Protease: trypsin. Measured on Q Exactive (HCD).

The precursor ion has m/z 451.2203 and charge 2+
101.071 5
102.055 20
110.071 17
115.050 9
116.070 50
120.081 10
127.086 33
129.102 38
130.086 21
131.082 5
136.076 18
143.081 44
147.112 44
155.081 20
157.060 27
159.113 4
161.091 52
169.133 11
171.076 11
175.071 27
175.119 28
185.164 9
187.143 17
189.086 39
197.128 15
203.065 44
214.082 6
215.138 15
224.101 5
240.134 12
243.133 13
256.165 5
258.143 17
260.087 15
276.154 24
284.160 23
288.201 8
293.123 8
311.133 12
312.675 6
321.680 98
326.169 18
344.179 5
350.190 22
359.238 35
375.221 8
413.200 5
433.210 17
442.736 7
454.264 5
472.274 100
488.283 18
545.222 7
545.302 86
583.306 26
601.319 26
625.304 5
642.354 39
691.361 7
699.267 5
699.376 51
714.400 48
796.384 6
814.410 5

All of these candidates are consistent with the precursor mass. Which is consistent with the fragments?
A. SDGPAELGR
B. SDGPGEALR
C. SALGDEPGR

Candidate B, SDGPGEALR. Compare the matched b and y ions: 9 for A, 12 for B and 2 for C.

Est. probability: 0.99
Explained peaks: imm(E) (102.055) | a(2) (175.071) | y(1) (175.119) | b(2) (203.065) | b(3) (260.087) | y(2) (288.201) | y(6)-H2O²⁺ (312.675) | y(6)²⁺ (321.680) | y(7)²⁺ (350.190) | y(3) (359.238) | y(4) (488.283) | y(5) (545.302) | y(6) (642.354) | y(7) (699.376) | y(8)-H2O (796.384) | y(8) (814.410)